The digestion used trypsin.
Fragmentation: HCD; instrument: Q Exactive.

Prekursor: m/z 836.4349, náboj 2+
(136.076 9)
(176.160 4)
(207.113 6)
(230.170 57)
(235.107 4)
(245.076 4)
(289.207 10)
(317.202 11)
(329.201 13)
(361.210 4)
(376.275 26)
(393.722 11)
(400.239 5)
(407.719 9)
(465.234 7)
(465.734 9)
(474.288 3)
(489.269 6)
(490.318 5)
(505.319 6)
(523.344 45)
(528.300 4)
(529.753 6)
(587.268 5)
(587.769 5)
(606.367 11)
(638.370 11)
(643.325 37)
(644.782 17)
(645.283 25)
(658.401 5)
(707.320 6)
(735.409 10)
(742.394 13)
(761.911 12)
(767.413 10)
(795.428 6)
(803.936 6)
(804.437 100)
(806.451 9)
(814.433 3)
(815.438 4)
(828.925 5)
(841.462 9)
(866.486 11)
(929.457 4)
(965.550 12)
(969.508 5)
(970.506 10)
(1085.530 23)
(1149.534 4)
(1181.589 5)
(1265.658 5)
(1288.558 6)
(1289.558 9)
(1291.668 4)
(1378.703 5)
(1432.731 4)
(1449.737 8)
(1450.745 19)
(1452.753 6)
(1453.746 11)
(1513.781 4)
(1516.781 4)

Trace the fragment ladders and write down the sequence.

The precursor, m/z 836.4349 with charge state 2+, has neutral mass 1670.855 Da.

Reading the y ions from the C-terminus, with water plus a proton (19.018) as the start:
y1 376.275: +357.257 = K(+229.16)
y2 523.344: +147.069 = F
y3 638.370: +115.026 = D
y4 767.413: +129.043 = E
y5 866.486: +99.073 = V
y6 965.550: +99.064 = V
Final y -> MH+: 706.31 = a gap that this step does not resolve

b series, N-terminal end first, starting from the mass of a proton (1.007):
b1 317.202: +316.195 = S with the terminal +229.16
b(n) 707.320: +390.118 = a gap that this step does not resolve
b(n) 1149.534: +442.214 = a gap that this step does not resolve
From: last b ion; to: whole peptide (MH+ - H2O); difference: 504.32 = possibly F + K(+229.16)

That gives [+229.1629]-S<gap 390.118>VVEDFK[+229.1629]; these steps do not settle the rest.

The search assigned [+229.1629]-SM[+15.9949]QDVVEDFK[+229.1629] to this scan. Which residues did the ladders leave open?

M[+15.9949]QD accounts for the 390.118 gap (calc. 390.121).
Peptide mass: 1670.859 Da (calculated).

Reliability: very strong, 99%
What each peak is: 230.17 is whole tag, 289.21 is a1, 317.20 is b1, 376.28 is y1, 400.24 is b2-CH4SO, 523.34 is y2, 528.30 is b3-CH4SO, 638.37 is y3, 643.33 is b4-CH4SO, 707.32 is b4, 742.39 is b5-CH4SO, 767.41 is y4, 804.44 is precursor-CH4SO^2, 841.46 is b6-CH4SO, 866.49 is y5, 965.55 is y6, 970.51 is b7-CH4SO, 1085.53 is b8-CH4SO, 1149.53 is b8, 1291.67 is y9-CH4SO